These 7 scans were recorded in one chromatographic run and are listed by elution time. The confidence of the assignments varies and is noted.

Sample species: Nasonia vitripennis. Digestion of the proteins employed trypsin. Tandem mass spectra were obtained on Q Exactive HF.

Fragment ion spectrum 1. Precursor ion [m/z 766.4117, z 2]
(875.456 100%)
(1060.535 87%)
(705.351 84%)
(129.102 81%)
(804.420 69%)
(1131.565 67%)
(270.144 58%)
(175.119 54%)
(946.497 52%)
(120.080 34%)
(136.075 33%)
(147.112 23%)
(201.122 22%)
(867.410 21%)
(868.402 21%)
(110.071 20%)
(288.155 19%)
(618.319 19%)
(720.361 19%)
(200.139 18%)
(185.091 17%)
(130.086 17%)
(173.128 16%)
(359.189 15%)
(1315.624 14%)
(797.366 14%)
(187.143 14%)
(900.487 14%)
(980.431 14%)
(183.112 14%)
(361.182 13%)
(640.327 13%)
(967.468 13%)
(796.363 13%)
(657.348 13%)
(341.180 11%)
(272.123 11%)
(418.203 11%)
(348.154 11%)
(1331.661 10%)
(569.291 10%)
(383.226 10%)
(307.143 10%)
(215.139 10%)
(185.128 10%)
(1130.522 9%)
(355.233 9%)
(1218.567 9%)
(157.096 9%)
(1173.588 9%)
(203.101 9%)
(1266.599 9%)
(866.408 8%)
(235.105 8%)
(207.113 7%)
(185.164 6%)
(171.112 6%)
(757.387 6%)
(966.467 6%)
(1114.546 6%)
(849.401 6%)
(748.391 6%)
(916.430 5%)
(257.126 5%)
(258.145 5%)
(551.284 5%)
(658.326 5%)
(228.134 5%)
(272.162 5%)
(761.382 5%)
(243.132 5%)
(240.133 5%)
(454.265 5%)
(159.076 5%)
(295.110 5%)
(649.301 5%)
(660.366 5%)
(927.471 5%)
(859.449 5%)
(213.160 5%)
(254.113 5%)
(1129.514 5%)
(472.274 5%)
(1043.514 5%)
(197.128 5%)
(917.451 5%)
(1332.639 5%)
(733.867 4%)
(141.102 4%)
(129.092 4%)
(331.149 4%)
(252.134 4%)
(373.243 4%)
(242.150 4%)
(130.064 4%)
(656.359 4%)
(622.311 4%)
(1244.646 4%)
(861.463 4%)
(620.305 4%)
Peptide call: LSSLANAAVSSIQDR - probable
Chemical formula: C63H110N20O24; Calculated mass: 1530.8002 Da; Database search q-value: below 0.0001; Observed mass: 1530.809 Da
Fragment annotation:
ion	m/z
y1	175.119
y3	418.203
y5	618.319
y6	705.351
y7	804.420
y8	875.456
y9	946.497
y10	1060.535
y11	1131.565
y12	1244.646
b2	201.122
b3	288.155
b5	472.274
b7	657.348
y10-NH3	1043.514
y11-NH3	1114.546
b2-H2O	183.112
b3-H2O	270.144
b4-H2O	383.226
b5-H2O	454.265
b6-NH3	569.291
b7-NH3	640.327
a2	173.128
precursor-H2O++	757.387
AV internal	171.112
LA internal	185.128
AVS-H2O internal	240.133
IQ internal	242.150
ANA internal	257.126
AVS internal	258.145
SLA internal	272.162
SSLA internal	359.189

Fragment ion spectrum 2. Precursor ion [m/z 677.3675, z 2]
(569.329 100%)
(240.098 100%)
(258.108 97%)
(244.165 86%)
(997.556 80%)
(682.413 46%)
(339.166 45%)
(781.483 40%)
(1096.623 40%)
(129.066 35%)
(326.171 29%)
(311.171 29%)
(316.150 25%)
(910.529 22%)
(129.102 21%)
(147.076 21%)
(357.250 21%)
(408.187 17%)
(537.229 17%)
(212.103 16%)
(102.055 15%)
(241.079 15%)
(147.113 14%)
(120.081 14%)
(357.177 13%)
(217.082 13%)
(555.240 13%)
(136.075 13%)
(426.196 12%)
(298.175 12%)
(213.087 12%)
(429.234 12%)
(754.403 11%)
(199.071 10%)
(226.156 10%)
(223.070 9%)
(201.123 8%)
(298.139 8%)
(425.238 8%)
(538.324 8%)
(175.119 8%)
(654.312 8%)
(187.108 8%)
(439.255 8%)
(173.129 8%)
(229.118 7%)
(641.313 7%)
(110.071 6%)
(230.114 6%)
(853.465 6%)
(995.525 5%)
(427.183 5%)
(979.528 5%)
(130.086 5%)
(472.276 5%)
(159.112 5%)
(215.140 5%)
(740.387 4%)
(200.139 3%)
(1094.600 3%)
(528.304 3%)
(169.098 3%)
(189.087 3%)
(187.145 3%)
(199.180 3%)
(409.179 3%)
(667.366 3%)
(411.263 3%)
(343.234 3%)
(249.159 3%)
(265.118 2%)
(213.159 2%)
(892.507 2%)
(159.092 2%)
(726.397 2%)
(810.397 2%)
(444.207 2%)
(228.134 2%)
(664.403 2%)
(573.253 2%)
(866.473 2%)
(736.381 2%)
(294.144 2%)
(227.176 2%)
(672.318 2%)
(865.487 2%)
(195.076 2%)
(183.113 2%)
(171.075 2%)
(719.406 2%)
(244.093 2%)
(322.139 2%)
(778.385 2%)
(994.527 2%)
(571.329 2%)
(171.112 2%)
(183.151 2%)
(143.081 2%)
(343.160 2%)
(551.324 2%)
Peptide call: EQVSEVLPDIPK - secure
Chemical formula: C60H100N14O21; Calculated mass: 1352.7187 Da; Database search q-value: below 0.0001; Observed mass: 1352.720 Da
Fragment annotation:
ion	m/z
y1	147.113
y2	244.165
y3	357.250
y4	472.276
y5	569.329
y6	682.413
y7	781.483
y8	910.529
y9	997.556
y10	1096.623
b2	258.108
b3	357.177
b4	444.207
b5	573.253
b6	672.318
y1-H2O	129.102
y1-NH3	130.086
y2-H2O	226.156
y5-H2O	551.324
y6-H2O	664.403
y8-H2O	892.507
b2-H2O	240.098
b2-NH3	241.079
b3-H2O	339.166
b4-H2O	426.196
b4-NH3	427.183
b5-H2O	555.240
b6-H2O	654.312
a1	102.055
a2	230.114
VS-CO internal	159.112
VS-H2O internal	169.098
VS internal	187.108
SE-CO internal	189.087
SE-H2O internal	199.071
QV-CO internal	200.139
EV-CO internal	201.123
PD internal	213.087
VL internal	213.159
SE internal	217.082
QV internal	228.134
EV internal	229.118
VSE-H2O internal	298.139
VSE internal	316.150
LPD internal	326.171
VLPD internal	425.238
SEVL internal	429.234
EVLP internal	439.255

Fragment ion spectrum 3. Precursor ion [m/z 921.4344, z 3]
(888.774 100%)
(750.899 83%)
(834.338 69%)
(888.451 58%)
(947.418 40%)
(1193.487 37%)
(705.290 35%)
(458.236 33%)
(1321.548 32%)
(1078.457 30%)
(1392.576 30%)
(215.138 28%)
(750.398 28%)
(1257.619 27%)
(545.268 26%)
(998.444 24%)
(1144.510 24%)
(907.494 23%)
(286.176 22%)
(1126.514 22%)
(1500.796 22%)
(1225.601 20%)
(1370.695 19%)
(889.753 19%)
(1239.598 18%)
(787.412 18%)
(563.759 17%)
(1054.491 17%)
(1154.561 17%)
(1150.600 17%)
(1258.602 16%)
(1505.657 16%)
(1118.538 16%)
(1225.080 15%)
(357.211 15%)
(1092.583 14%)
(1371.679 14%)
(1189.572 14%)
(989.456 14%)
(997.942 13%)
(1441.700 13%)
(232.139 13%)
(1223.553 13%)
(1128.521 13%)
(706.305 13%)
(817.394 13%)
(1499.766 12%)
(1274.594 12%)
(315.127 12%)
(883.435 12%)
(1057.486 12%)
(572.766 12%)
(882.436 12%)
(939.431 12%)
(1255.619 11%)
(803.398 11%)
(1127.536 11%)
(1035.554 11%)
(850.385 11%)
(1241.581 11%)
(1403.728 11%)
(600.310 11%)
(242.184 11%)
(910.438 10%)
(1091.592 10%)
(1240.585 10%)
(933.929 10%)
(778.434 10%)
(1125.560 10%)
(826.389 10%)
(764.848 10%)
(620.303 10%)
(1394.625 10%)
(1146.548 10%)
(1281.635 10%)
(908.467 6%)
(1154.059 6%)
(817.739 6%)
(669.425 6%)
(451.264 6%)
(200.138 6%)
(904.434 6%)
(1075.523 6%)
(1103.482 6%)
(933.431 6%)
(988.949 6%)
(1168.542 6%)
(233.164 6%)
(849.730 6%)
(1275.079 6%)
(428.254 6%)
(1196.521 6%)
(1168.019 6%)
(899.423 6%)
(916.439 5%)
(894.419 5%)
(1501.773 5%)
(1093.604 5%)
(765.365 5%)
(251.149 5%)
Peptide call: VSHIYSGPTDSLLAQDMIEC(+57.02)SPEGR - secure
Chemical formula: C116H184N32O42S2; Calculated mass: 2761.2687 Da; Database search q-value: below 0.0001; Observed mass: 2761.281 Da
Fragment annotation:
ion	m/z
y2	232.139
y4	458.236
y5	545.268
y6	705.290
y7	834.338
y8	947.418
y9	1078.457
y10	1193.487
y11	1321.548
y12	1392.576
y13	1505.657
b5	600.310
b10	1057.486
b11	1144.510
b11++	572.766
b12	1257.619
b13	1370.695
b14	1441.700
b11-H2O	1126.514
b11-H2O++	563.759
b12-H2O	1239.598
b12-H2O++	620.303
b17-H2O++	899.423
AQD internal	315.127

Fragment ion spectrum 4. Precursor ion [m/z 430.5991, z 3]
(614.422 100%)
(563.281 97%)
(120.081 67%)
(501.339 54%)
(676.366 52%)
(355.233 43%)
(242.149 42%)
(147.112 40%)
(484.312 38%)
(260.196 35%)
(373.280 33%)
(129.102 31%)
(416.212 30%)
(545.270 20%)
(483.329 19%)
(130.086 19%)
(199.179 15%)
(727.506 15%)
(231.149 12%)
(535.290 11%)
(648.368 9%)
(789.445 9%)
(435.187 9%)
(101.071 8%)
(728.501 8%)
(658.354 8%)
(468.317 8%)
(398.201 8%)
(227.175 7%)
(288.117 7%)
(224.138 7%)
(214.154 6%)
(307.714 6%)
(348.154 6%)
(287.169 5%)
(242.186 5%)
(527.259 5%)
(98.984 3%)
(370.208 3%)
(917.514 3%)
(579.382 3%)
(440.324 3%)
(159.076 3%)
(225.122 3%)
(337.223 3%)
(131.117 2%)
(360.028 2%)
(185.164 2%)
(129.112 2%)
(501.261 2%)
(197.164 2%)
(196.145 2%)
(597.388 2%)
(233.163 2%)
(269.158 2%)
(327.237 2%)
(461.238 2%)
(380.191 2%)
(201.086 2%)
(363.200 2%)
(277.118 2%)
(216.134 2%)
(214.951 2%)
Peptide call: KSAEFLLQLLK - secure
Chemical formula: C61H104N14O16; Calculated mass: 1288.7755 Da; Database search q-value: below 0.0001; Observed mass: 1288.775 Da
Fragment annotation:
ion	m/z
y1	147.112
y2	260.196
y3	373.280
y4	501.339
y5	614.422
y5++	307.714
y6	727.506
b2	216.134
b3	287.169
b4	416.212
b5	563.281
b6	676.366
b7	789.445
b8	917.514
y1-H2O	129.102
y1-NH3	130.086
y2-H2O	242.186
y4-H2O	483.329
y4-NH3	484.312
b3-H2O	269.158
b4-H2O	398.201
b5-H2O	545.270
b6-H2O	658.354
a5	535.290
a6	648.368
SA internal	159.076
LL-CO internal	199.179
AE internal	201.086
LQ-CO internal	214.154
LL internal	227.175
LQ internal	242.149
EF internal	277.118
SAE internal	288.117
AEF internal	348.154
LLQ internal	355.233
SAEF internal	435.187
AEFL internal	461.238
LLQL internal	468.317
Imm-Q	101.071
Imm-F	120.081

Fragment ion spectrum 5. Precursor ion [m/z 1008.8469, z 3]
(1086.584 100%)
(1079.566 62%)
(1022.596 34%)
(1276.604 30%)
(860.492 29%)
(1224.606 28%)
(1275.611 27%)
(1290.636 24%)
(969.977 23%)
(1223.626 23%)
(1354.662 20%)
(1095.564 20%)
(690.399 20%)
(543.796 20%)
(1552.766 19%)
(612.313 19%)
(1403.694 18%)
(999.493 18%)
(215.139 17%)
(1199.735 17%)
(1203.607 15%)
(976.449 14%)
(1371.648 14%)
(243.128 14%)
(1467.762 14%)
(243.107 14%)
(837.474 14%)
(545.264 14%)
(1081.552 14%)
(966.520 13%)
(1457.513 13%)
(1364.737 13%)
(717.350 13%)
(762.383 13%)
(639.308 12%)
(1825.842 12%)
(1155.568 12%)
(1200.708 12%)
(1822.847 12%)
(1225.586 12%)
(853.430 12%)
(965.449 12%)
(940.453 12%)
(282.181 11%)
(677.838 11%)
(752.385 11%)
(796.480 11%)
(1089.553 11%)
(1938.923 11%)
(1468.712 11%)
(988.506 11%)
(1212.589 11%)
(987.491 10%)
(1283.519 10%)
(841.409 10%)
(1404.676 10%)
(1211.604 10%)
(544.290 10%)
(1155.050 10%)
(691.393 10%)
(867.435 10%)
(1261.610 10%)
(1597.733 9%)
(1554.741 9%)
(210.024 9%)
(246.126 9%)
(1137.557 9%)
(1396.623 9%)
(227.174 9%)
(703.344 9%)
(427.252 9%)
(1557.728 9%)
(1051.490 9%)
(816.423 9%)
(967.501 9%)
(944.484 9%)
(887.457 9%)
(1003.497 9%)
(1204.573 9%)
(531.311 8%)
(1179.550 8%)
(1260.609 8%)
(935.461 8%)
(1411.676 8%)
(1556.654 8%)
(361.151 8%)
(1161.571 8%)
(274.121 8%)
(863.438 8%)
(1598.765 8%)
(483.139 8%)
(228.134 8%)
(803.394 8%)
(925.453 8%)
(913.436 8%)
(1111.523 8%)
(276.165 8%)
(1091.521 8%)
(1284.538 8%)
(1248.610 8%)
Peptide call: TTGLEHLTLEQMLEDNLPEPM(+15.99)LKEVK - probable
Chemical formula: C131H218N32O45S2; Calculated mass: 3023.5195 Da; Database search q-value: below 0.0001; Observed mass: 3023.519 Da
Fragment annotation:
ion	m/z
y7	860.492
y9	1086.584
y9++	543.796
b6	639.308
b7	752.385
b8	853.430
b9	966.520
b10	1095.564
b11	1223.626
b11++	612.313
b12	1354.662
b12++	677.838
b13	1467.762
b16	1825.842
b16++	913.436
b17	1938.923
b17++	969.977
b22++	1261.610
y12-CH4SO	1364.737

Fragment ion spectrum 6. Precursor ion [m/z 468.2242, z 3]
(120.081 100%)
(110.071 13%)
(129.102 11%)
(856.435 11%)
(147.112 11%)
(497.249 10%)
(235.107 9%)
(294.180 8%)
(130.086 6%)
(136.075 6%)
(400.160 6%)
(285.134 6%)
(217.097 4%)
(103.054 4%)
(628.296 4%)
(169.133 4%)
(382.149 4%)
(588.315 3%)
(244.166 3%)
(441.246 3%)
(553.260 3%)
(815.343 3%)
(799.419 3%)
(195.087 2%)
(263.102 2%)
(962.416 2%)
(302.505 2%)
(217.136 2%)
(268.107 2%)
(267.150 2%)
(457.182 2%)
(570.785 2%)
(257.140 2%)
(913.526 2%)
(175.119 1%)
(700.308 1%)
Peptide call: FDFHGPNFFFK - secure
Chemical formula: C72H87N15O15; Calculated mass: 1401.6506 Da; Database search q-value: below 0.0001; Observed mass: 1401.651 Da
Fragment annotation:
ion	m/z
y1	147.112
y2	294.180
y3	441.246
y4	588.315
y6	799.419
y7	856.435
y8++	497.249
y9++	570.785
y10++	628.296
b2	263.102
b7	815.343
b8	962.416
y1-H2O	129.102
y1-NH3	130.086
a2	235.107
HG internal	195.087
FH-CO internal	257.140
FH internal	285.134
DFH internal	400.160
DFHG internal	457.182
Imm-H	110.071
Imm-F	120.081

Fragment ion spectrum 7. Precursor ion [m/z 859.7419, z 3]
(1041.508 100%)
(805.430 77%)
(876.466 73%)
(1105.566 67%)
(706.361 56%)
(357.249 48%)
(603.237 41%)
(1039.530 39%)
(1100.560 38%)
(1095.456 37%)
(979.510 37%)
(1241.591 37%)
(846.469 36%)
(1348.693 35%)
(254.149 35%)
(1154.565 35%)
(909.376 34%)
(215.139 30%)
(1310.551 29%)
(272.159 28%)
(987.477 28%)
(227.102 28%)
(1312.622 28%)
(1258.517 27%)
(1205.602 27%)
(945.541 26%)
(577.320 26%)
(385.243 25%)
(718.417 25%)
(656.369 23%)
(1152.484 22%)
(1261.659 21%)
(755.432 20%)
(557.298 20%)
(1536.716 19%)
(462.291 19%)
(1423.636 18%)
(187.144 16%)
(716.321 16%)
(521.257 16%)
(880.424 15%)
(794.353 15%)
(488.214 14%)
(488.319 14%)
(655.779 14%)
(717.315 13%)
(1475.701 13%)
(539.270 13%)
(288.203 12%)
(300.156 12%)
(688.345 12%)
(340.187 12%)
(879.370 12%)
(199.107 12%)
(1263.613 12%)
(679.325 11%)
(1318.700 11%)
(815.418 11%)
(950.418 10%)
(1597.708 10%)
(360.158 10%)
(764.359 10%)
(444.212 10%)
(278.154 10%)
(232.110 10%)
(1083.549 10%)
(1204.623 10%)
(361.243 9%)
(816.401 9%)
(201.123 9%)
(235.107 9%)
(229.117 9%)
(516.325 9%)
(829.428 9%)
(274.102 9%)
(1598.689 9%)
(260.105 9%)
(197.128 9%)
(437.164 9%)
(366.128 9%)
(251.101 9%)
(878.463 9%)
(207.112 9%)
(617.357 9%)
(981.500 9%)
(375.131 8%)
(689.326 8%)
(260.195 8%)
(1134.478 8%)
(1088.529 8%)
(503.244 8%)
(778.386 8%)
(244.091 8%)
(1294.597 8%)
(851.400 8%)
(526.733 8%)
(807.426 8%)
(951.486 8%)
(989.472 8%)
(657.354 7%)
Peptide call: RVFIM(+15.99)DNC(+57.02)EELIPEYLNFMK - favoured; alternatively KVIFTMC(+57.02)VPEIYWDDC(+57.02)LQMK at M+1 - outside chance
The evidence is split between these peptides.
Observed mass: 2576.204 Da
Fragment annotation for the first candidate:
ion	m/z
y2	278.154
y4	539.270
y6	815.418
y8	1041.508
y8++	521.257
b4	516.325
b6	778.386
b8++	526.733
b10	1310.551
b10++	655.779
b11	1423.636
b12	1536.716